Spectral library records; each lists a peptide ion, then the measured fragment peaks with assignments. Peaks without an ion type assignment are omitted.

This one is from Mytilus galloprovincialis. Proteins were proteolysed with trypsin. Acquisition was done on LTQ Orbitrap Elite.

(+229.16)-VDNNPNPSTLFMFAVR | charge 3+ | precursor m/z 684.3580
120.080	13	F immonium
158.092	4	y1-NH3
167.081	15	int. PS-H2O
175.118	15	y1
184.108	4	int. NP-CO
185.092	5	int. PS
212.102	15	int. NP
230.169	12	tag ion
257.161	5	y2-NH3
268.127	8	int. PST-H2O
279.115	7	int. FM
286.139	6	int. PST
301.244	6	a1
329.237	15	b1
345.223	4	y3
350.153	4	int. MFA
444.264	29	b2
492.291	6	y4
530.315	7	a3
558.306	61	b3
623.332	18	y5
644.354	47	a4
655.321	10	b4-NH3
672.350	85	b4
769.404	5	b5
770.399	39	y6
855.450	3	a6
866.419	3	b6-NH3
883.449	16	b6
984.526	17	y8
1071.565	19	y9
1150.603	3	y10-H2O
1168.613	100	y10
P(correct): 0.99

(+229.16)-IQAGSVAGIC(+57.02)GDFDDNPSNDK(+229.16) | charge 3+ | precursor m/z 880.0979
133.043	9	C(cam) immonium
230.170	26	tag ion
333.087	14	int. C(+57.02)GD
343.253	5	b1
376.275	25	y1
471.311	8	b2
491.302	9	y2
542.349	10	b3
599.370	12	b4
605.346	15	y3
668.391	10	b5-H2O
686.404	52	b5
692.378	17	y4
757.476	8	a6
785.471	39	b6
789.430	48	y5
856.505	36	b7
913.529	100	b8
998.618	10	a9
1026.613	24	b9
P(correct): 0.99

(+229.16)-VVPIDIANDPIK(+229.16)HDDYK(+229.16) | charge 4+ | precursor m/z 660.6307
110.071	12	H immonium
136.076	7	Y immonium
230.170	56	tag ion
301.244	5	a1
326.171	17	int. PID
329.239	20	b1
376.276	17	y1
400.313	5	a2
428.307	70	b2
539.339	17	y2
568.402	5	int. PIK(+229.16)
638.445	10	b4
654.368	15	y3
753.472	100	b5
769.392	19	y4
866.555	6	b6
935.512	5	y12-NH3²⁺
1473.846	13	y8
P(correct): 0.99

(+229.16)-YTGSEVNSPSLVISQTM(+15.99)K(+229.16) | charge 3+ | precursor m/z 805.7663
136.076	5	Y immonium
157.097	5	int. SP-CO
167.082	7	int. SP-H2O
185.092	14	int. SP
201.123	4	int. SL
230.170	39	tag ion
254.113	9	int. SPS-H2O
272.125	4	int. SPS
280.166	6	int. PSL-H2O
298.177	8	int. PSL
376.276	19	y1
393.234	6	b1
397.245	6	int. PSLV
459.312	13	y2-CH4SO
494.282	4	b2
523.311	6	y2
551.304	5	b3
560.360	23	y3-CH4SO
620.323	6	b4-H2O
624.358	22	y3
638.334	17	b4
688.418	13	y4-CH4SO
739.381	17	a5
749.364	4	b5-H2O
752.417	6	y4
767.376	100	b5
775.451	64	y5-CH4SO
838.448	9	a6
839.451	30	y5
866.445	83	b6
888.536	40	y6-CH4SO
952.527	9	y6
980.488	64	b7
987.599	11	y7-CH4SO
1039.521	14	a8
1049.509	23	b8-H2O
1051.596	5	y7
1067.518	63	b8
1233.584	20	b10-H2O
1251.607	34	b10
1284.769	4	y10-CH4SO
P(correct): 0.99

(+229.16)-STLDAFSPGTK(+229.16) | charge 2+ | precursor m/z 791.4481
120.081	7	F immonium
230.170	100	tag ion
317.203	17	b1
376.277	28	y1
418.251	14	b2
631.396	57	y4
646.360	55	b4
717.399	25	b5
718.434	25	y5
864.466	26	b6
936.535	15	y7
951.499	24	b7
P(correct): 0.99